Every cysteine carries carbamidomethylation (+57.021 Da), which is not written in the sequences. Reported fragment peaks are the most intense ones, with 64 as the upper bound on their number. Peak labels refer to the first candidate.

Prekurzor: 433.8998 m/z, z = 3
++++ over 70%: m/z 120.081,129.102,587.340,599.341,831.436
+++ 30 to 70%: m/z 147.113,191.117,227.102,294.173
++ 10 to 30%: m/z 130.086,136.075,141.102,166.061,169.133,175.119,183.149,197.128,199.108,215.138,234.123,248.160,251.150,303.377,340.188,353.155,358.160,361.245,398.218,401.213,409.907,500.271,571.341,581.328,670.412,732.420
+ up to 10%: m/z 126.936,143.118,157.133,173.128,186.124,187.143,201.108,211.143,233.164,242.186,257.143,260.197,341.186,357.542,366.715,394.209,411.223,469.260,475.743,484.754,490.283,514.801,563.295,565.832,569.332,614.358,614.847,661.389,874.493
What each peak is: y1 175.119; y3 401.213; y3++ 201.108; y7 831.436; y8++ 484.754; b4 469.260; b10++ 563.295; y8-H2O++ 475.743; a2 191.117; int LPE 340.188; int FIH 398.218; imm(F) 120.081; imm(Y) 136.075
Call: AFIHPYGLPER
Probability: 80%
Another precursor seems to contribute: KLEEVIPELTK, 3+, precursor 433.59. Ions: y1 147.113; b2 242.186; y2 248.160; y3 361.245; b4 500.271; y5 587.340; b5 599.341

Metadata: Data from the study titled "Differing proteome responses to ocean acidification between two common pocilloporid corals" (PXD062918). Species: Stylophora pistillata. The study asks how two pocilloporid corals, Stylophora pistillata and Pocillopora damicornis, adjust their proteomes to ocean acidification. Colonies were kept for about two months in seawater at control (~480 ppm), moderate (~940 ppm) or high (~2800 ppm) pCO2, and whole-body tissue was analysed by label-free quantitative proteomics with three or more replicates per species and treatment. Sample conditions: material: whole body tissue; treatment: seawater pCO2 ~940 ppm; time: 62 days; medium: seawater at 28 C; method: Q Exactive HF, label-free. Peptides were generated by digestion with trypsin. Precursors were fragmented using HCD.